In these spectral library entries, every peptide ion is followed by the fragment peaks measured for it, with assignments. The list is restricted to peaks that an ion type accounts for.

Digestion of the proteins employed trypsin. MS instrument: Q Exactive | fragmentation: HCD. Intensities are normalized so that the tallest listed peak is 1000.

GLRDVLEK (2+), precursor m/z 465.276
86.097 | 1000 = Imm-L/I
147.113 | 536 = y1
72.082 | 486 = Imm-V
783.435 | 450 = b7
129.102 | 427 = y1-H2O
654.393 | 421 = b6
185.165 | 341 = internal VL-CO
130.087 | 334 = y1-NH3
258.145 | 289 = y2-H2O
84.081 | 287 = Imm-K-NH3
102.056 | 214 = Imm-E
541.311 | 201 = b5
143.118 | 174 = a2
88.040 | 162 = Imm-D
213.160 | 149 = internal VL
442.243 | 144 = b4
276.156 | 135 = y2
755.437 | 116 = a7
626.400 | 111 = a6
171.113 | 104 = b2
84.045 | 88 = Imm-E-H2O
488.308 | 75 = y4
456.766 | 56 = precursor-NH3++
456.268 | 35 = precursor-H2O++
389.240 | 33 = y3
759.436 | 29 = y6
Match confidence: probable, 95%

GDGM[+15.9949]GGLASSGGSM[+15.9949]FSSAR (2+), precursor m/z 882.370
1089.461 | 1000 = y11
1160.498 | 869 = y12
1002.431 | 514 = y10
915.398 | 410 = y9
1025.461 | 329 = y11-CH4SO
1096.498 | 320 = y12-CH4SO
1387.631 | 313 = y15
850.369 | 252 = precursor-CH4SO++
657.266 | 251 = b8-H2O
175.119 | 236 = y1
873.369 | 218 = precursor-H2O++
540.240 | 216 = b7-CH4SO
1273.594 | 173 = y13
938.435 | 173 = y10-CH4SO
586.227 | 171 = b7-H2O
604.240 | 165 = b7
675.277 | 148 = b8
858.377 | 147 = y8
333.188 | 140 = y3
420.221 | 139 = y4
567.288 | 134 = y5
576.248 | 128 = a7
1330.615 | 121 = y14
230.077 | 116 = b3
744.302 | 104 = b9-H2O
427.156 | 101 = b6-CH4SO
370.135 | 100 = b5-CH4SO
377.111 | 99 = b4
647.278 | 93 = a8
794.385 | 86 = y8-CH4SO
1323.629 | 55 = y15-CH4SO
473.146 | 55 = b6-H2O
801.361 | 51 = y7
434.135 | 51 = b5
1071.448 | 47 = y11-H2O
1142.486 | 46 = y12-H2O
205.064 | 46 = internal GM[+15.9949]
246.157 | 46 = y2
Match confidence: confident, 99%